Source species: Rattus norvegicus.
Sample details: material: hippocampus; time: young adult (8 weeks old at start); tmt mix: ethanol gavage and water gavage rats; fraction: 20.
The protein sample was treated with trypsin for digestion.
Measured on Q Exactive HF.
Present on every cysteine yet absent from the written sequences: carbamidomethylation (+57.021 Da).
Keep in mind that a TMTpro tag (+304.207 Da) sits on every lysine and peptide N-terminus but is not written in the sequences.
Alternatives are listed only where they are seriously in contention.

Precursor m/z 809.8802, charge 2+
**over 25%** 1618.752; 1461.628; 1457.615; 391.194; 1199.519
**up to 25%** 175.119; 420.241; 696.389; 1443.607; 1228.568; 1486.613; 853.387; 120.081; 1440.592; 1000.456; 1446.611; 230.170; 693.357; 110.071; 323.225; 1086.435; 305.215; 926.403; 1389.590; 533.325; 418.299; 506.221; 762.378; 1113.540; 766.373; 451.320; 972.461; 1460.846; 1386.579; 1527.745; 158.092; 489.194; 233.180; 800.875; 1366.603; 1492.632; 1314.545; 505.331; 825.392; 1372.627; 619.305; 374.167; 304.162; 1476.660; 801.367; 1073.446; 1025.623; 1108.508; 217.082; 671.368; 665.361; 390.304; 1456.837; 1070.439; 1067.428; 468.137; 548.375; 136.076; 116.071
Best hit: DLCCFLDSER (prob. 99%)
Modified residues: only the fixed ones | Formula: C61[13C]7H108N16[15N]2O23S2 | Precursor error: +0.4 ppm | Explained intensity: 53% | Backbone bonds with an ion: 9 of 9 | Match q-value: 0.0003
Identified fragments: y1 at 175.119, y2 at 304.162, y3 at 391.194, y4 at 506.221, y5 at 619.305, y6 at 766.373, y7 at 926.403, y8 at 1086.435, y9 at 1199.519, b1 at 420.241, b2 at 533.325, b3 at 693.357, b4 at 853.387, b5 at 1000.456, b6 at 1113.540, b7 at 1228.568, y1-NH3 at 158.092, y3-NH3 at 374.167, y4-NH3 at 489.194, a2 at 505.331, a3 at 665.361, a4 at 825.392, a5 at 972.461, p-H2O 2+ at 800.875, p-NH3 2+ at 801.367, p at 1618.752, int(CCF) at 468.137, Imm-F at 120.081, whole tag at 305.215